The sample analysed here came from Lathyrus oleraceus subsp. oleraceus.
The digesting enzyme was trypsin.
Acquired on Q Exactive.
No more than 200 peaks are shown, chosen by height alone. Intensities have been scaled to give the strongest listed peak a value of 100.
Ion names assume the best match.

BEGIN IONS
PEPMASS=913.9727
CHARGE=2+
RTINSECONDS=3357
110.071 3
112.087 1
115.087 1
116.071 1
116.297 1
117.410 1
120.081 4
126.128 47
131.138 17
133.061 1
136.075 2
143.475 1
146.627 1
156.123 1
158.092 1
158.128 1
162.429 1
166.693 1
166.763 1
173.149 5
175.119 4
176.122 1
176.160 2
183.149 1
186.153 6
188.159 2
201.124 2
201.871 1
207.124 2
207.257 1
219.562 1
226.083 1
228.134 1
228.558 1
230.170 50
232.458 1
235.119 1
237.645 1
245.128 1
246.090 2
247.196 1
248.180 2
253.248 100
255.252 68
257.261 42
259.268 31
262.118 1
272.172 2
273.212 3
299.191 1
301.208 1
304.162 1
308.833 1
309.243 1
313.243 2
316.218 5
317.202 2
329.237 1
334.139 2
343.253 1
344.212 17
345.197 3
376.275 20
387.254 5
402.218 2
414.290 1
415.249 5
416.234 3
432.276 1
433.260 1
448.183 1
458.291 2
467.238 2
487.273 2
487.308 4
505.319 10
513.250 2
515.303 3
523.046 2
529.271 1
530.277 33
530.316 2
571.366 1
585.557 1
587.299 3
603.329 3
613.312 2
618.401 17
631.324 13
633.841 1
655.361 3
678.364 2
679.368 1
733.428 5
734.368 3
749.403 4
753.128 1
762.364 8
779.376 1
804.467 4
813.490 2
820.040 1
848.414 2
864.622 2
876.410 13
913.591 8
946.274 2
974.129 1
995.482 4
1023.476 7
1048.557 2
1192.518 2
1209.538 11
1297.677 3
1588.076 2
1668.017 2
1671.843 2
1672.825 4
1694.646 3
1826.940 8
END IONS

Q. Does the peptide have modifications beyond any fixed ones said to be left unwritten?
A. Yes: a TMT 6/10/11-plex tag on the N-terminus and a TMT 6/10/11-plex tag on K12.

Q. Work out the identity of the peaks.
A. 376.28 -> y1, 505.32 -> y2, 618.40 -> y3, 733.43 -> y4, 804.47 -> y5, 344.21 -> b1, 415.25 -> b2, 530.28 -> b3, 631.32 -> b4, 762.36 -> b5, 876.41 -> b6, 1023.48 -> b7, 1209.54 -> b9, 487.31 -> y2-H2O, 1048.56 -> y7-NH3, 513.25 -> b3-NH3, 613.31 -> b4-H2O, 1192.52 -> b9-NH3, 316.22 -> a1, 387.25 -> a2, 603.33 -> a4, 734.37 -> a5, 848.41 -> a6, 995.48 -> a7, 1826.94 -> p, 334.14 -> int. FAD, 448.18 -> int. NFAD, 120.08 -> imm. F, 230.17 -> whole tag, 126.13 -> tag reporter, 131.14 -> tag reporter

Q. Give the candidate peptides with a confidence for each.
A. [TMT6plex]-NADTMNFADIEK[TMT6plex]
Confidence: 99%

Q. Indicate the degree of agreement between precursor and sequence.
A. m/z (calc) = 913.9716; error = +1.2 ppm.

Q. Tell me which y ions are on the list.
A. y1, y2, y3, y4 and y5.

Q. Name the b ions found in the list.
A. b1, b2, b3, b4, b5, b6, b7 and b9.

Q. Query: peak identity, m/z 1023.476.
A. That peak, m/z 1023.476, is b7: the first 7 residues (NADTMNF), charge 1+.